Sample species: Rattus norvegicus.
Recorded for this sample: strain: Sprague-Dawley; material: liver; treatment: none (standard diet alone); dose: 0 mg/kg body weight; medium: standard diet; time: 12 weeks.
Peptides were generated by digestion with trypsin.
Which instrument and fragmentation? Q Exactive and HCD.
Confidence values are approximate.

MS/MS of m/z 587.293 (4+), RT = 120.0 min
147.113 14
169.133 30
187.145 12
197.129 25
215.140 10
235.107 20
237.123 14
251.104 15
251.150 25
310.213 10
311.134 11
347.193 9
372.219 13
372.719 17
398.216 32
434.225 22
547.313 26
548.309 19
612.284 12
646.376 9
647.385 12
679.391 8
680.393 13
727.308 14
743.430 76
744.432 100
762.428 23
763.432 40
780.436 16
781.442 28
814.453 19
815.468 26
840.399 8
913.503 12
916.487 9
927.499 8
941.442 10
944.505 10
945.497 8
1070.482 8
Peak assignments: y5 = 612.28, y6 = 727.31, y7 = 840.40, y8 = 941.44, y9 = 1070.48
Interpretation: TPHNPISLAMTLETLDGHQDR (prob. 90%)
Formula: C99H160N30O34S
Theoretical neutral mass: 2345.1434 Da
Intensity explained: 6%
Backbone bonds with an ion: 5 of 20
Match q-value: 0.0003
Taxon: Rattus norvegicus
Further peaks fit a co-eluting peptide: IHFPLATYAPVISAEK/3 at m/z 586.33, with y1 = 147.11, b2 = 251.15, y3 = 347.19, b3 = 398.22, y4 = 434.23, y6 = 646.38, b6 = 679.39, y7 = 743.43, b7 = 780.44